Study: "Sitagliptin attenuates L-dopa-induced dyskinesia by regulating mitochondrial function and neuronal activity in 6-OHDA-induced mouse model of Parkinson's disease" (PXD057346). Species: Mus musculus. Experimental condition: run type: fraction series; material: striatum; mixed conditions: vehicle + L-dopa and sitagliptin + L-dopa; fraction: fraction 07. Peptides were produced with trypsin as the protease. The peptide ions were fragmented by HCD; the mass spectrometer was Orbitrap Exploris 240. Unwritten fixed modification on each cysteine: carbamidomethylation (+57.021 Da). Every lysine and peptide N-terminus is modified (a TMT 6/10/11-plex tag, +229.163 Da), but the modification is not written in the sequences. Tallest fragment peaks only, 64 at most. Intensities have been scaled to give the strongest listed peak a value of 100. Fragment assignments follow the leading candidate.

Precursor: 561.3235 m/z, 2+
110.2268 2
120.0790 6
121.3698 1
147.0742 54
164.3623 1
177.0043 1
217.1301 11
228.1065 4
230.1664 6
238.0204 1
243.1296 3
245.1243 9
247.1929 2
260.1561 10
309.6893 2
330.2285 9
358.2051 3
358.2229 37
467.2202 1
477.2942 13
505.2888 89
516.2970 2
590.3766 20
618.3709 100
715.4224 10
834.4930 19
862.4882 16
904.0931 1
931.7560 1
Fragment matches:
- 147.0742: y1 +Q
- 260.1561: y2 +L
- 358.2229: b1 +Q
- 505.2888: b2 +F
- 618.3709: b3 +L
- 715.4224: b4 +P
- 862.4882: b5 +F
- 243.1296: y2-NH3
- 330.2285: a1
- 477.2942: a2
- 590.3766: a3
- 834.4930: a5
- 217.1301: int PF-CO
- 245.1243: int PF
- 358.2051: int FLP
- 120.0790: imm. F
- 230.1664: intact tag
What it could be:
  QFLPFLQ: 99%
Theoretical neutral mass: 1120.6484 Da | Explained intensity: 96% | Cleavages seen: 6 of 6 | Taxon: Mus musculus | Neutral mass: 1120.632 Da | Cleavage: one end was not made by the enzyme